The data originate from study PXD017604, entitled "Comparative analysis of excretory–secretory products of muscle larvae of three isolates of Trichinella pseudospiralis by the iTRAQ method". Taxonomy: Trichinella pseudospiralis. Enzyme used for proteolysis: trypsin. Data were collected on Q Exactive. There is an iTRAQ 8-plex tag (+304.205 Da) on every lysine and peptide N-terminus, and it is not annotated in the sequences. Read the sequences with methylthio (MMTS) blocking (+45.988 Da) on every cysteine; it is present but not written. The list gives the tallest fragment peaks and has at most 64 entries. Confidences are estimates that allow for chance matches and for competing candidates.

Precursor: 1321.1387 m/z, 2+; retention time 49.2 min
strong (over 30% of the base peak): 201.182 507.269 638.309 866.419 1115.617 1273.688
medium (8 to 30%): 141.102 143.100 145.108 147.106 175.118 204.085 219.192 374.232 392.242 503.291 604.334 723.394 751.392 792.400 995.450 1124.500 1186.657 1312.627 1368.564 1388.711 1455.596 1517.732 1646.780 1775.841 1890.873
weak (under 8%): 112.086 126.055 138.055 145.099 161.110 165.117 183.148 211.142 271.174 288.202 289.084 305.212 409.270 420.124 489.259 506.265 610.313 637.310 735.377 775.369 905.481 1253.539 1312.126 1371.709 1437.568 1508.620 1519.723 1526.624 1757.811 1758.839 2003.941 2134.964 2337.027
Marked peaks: [(175.118, "y1"), (288.202, "y2"), (503.291, "y5"), (604.334, "y6"), (735.377, "y7"), (792.400, "y8"), (905.481, "y9"), (1115.617, "y11"), (1186.657, "y12"), (1273.688, "y13"), (1388.711, "y14"), (1517.732, "y15"), (1646.780, "y16"), (1775.841, "y17"), (1890.873, "y18"), (2003.941, "y19"), (2134.964, "y20"), (392.242, "b1"), (507.269, "b2"), (638.309, "b3"), (751.392, "b4"), (866.419, "b5"), (995.450, "b6"), (1124.500, "b7"), (1253.539, "b8"), (1368.564, "b9"), (1455.596, "b10"), (1526.624, "b11"), (271.174, "y2-NH3"), (775.369, "y8-NH3"), (1757.811, "y17-H2O"), (489.259, "b2-H2O"), (1437.568, "b10-H2O"), (1508.620, "b11-H2O"), (610.313, "a3"), (723.394, "a4"), (1312.126, "parent-H2O^2+"), (1312.627, "parent-NH3^2+"), (183.148, "int. PL-CO"), (211.142, "int. PL"), (112.086, "immonium R-NH3"), (305.212, "whole tag")]
Proposed peptide: SDMIDEEEDSAPLIGMTGGTLR [99%]
Chemical formula: C102[13C]7H181N28[15N]O42S2 | Theoretical neutral mass: 2640.2566 Da | Matched intensity: 77% | Bonds covered: 18 of 21 | Source protein: Uncharacterized protein (T4D_873, A0A0V1FBN3) | Protein positions: 266-287 | Taxon: Trichinella pseudospiralis